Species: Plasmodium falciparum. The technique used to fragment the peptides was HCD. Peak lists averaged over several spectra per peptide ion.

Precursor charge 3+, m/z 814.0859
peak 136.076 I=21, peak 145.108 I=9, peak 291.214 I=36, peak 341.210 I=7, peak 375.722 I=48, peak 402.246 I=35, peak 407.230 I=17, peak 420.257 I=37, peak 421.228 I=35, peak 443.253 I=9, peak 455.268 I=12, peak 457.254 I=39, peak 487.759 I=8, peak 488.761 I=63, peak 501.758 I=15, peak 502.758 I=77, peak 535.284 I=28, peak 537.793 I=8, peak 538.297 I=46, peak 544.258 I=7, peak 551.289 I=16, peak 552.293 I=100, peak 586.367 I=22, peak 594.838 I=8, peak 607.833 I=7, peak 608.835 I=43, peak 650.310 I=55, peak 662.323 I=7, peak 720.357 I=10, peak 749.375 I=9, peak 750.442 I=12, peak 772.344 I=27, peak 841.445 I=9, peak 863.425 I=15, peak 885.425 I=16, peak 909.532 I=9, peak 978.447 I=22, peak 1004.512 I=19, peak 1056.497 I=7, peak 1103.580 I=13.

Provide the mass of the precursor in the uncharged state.
2439.236 Da, calculated as (m/z − 1.00728) × 3.

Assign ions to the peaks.
291.214 -> y1, 420.257 -> y2, 535.284 -> y3, 650.310 -> y4, 749.375 -> y5, 863.425 -> y6, 978.447 -> y7, 341.210 -> b3^2+, 841.445 -> b4, 421.228 -> b4^2+, 1004.512 -> b5, 502.758 -> b5^2+, 1103.580 -> b6, 552.293 -> b6^2+, 608.835 -> b7^2+, 402.246 -> y2-H2O, 136.076 -> Imm-Y, 145.108 -> cleaved tag

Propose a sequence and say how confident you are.
[iTRAQ4plex]-K[iTRAQ4plex]TYC[Carbamidomethyl]YVIFVDNVDDEK[iTRAQ4plex] (very high, 99%)

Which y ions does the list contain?
y1, y2, y3, y4, y5, y6 and y7.

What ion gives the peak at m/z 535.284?
Ion: y3. m/z: 535.284. Corresponds to the last 3 residues (DEK), charge 1+.

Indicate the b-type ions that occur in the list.
b3, b4, b5, b6 and b7.